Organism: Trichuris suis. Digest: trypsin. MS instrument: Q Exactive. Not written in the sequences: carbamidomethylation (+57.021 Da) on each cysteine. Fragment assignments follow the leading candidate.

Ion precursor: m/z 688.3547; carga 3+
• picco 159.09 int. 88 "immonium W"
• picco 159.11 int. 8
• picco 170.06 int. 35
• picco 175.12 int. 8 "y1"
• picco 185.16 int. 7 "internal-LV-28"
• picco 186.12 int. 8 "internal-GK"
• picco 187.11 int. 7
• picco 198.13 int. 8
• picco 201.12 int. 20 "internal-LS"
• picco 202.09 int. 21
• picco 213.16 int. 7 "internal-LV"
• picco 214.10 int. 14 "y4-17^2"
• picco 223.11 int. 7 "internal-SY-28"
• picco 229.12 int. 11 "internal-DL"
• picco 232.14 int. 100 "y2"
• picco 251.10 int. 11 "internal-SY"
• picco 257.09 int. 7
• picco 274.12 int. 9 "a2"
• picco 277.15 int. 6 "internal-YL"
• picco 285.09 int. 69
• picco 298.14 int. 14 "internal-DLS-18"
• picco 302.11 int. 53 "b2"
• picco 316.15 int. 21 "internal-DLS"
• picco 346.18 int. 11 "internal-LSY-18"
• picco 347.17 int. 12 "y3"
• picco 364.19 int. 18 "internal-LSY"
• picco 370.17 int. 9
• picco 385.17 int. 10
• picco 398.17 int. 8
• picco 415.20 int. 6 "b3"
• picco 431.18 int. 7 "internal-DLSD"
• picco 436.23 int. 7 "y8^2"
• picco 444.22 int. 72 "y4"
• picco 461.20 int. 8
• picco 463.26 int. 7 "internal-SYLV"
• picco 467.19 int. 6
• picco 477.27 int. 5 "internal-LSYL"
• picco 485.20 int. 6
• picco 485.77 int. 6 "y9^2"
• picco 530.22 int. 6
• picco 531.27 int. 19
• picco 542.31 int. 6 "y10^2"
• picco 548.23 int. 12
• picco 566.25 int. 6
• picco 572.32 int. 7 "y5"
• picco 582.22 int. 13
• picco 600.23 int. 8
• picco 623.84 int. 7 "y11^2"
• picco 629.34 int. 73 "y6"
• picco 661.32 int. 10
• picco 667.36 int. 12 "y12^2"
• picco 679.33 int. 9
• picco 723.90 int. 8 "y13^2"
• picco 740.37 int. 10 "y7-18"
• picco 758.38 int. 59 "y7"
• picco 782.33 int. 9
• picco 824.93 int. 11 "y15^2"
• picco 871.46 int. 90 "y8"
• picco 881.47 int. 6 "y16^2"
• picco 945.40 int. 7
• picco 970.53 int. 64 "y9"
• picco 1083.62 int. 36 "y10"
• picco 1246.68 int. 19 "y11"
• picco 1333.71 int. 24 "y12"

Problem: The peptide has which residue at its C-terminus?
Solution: It is arginine (R).

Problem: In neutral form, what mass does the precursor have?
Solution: Mass (neutral) 2062.042 Da, computed as (m/z − 1.00728) × 3.

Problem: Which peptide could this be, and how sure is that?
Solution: WDLSDLSYLVLEGKPDGR (confidence 99%)

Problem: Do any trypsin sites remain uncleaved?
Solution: No, none.

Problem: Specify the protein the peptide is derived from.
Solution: Strictosidine synthase conserved region domain-containing protein (M513_07435, A0A085NCC8), residues 220 to 237.

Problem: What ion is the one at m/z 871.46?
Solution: The signal at m/z 871.46 corresponds to y8, namely the last 8 residues (LEGKPDGR), charge 1+.

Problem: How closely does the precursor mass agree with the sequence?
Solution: Theoretical m/z 688.3530; mass error +2.5 ppm.